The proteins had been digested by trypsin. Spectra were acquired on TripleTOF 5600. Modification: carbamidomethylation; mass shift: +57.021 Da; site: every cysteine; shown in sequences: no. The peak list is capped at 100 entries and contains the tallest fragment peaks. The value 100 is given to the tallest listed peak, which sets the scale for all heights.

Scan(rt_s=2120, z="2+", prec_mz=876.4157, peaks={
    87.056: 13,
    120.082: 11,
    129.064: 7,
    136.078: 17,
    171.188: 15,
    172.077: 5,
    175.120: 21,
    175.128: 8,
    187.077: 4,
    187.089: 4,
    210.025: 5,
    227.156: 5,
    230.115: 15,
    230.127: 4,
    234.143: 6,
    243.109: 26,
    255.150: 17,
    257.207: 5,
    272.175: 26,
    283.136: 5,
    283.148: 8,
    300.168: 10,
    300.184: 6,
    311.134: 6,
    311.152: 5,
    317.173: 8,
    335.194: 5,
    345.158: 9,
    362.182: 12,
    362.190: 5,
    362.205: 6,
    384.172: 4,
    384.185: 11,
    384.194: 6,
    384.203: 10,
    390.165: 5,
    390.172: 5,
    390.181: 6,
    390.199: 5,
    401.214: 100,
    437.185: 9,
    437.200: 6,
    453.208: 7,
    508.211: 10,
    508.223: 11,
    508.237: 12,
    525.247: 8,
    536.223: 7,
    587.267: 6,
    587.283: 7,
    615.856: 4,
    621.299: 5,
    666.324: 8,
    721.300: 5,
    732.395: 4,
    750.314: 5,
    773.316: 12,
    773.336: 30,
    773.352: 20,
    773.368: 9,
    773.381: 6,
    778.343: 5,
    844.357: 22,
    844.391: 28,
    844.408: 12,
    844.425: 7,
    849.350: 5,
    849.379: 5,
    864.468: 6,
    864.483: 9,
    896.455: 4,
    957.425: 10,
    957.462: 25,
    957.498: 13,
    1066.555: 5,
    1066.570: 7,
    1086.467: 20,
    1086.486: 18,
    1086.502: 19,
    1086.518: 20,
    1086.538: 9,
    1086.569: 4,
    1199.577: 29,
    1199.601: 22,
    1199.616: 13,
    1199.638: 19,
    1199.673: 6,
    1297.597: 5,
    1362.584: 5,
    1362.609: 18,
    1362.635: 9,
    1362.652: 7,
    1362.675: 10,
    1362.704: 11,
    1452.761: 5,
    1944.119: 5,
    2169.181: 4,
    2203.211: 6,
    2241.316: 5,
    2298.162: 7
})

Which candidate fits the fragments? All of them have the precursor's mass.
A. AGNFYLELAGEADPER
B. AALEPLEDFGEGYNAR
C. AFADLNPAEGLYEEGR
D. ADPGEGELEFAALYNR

A

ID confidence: confident, 99%
Peak assignments:
  87.056 imm(N)
  120.082 imm(F)
  129.064 b2
  136.078 imm(Y)
  175.120 y1
  243.109 b3
  362.182 a4
  384.185 y3-NH3
  390.181 b4
  401.214 y3
  536.223 b5-NH3
  587.283 y5
  666.324 b6
  773.336 y7
  778.343 b7-NH3
  844.391 y8
  957.462 y9
  1086.502 y10
  1199.601 y11
  1362.652 y12